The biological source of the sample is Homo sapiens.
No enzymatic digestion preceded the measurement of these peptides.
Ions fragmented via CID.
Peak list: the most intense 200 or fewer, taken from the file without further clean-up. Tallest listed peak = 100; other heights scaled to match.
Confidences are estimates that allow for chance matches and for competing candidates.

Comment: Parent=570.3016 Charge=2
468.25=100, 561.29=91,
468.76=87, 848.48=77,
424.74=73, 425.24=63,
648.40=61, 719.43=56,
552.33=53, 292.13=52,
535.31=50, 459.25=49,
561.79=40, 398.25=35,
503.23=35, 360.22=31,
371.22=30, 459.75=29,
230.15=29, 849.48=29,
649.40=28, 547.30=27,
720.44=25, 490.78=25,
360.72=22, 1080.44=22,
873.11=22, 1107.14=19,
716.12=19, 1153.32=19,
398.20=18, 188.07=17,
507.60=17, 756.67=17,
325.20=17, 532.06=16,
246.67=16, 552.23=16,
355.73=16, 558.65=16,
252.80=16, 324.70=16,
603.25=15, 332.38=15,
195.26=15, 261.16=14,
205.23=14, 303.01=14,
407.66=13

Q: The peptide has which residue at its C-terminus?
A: Residue: tryptophan (W).

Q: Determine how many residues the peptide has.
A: It contains 9 residues.

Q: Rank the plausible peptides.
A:
1. RLQHLAESW: 99%

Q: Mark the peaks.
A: 292.13 y2, 398.25 b3, 535.31 b4, 648.40 b5, 324.70 b5++, 719.43 b6, 360.22 b6++, 848.48 b7, 424.74 b7++, 468.25 b8++, 459.25 b8-H2O++, 561.29 precursor-H2O++, 360.72 b6++ 13C, 425.24 b7++ 13C, 459.75 b8-H2O++ 13C, 468.76 b8++ 13C, 561.79 precursor-H2O++ 13C, 720.44 b6 13C, 849.48 b7 13C

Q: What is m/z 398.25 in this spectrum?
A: At m/z 398.25: b3, corresponding to the first 3 residues (RLQ), charge 1+.

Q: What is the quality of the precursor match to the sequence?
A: m/z (calc) = 570.3014; error = +0.3 ppm.

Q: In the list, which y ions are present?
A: y2.